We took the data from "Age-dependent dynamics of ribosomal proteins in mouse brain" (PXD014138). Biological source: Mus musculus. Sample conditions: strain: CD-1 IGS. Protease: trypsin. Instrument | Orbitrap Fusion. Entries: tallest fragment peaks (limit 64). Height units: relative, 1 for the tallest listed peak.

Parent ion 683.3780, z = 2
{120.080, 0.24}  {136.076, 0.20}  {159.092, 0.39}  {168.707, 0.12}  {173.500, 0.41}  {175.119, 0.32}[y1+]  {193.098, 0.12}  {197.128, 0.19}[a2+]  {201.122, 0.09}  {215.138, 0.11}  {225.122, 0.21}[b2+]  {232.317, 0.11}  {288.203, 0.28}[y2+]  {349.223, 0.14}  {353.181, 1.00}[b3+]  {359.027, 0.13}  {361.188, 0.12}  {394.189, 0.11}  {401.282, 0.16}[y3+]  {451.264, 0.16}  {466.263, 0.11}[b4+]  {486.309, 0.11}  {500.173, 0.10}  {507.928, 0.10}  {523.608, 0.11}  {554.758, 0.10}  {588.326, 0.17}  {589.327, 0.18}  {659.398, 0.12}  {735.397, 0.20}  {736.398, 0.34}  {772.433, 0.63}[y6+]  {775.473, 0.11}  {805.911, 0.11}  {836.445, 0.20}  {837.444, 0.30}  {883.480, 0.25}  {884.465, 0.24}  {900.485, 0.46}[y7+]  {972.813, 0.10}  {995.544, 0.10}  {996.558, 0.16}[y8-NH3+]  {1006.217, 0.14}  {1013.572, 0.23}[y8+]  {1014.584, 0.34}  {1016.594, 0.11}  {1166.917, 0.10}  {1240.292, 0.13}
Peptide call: (pyro)-QLQLQNQEILR
Conf.: high, 99%
Modified residues: cyclisation to pyroglutamate on the N-terminus
Formula: C59H100N18O19
Monoisotopic mass: 1364.7412 Da
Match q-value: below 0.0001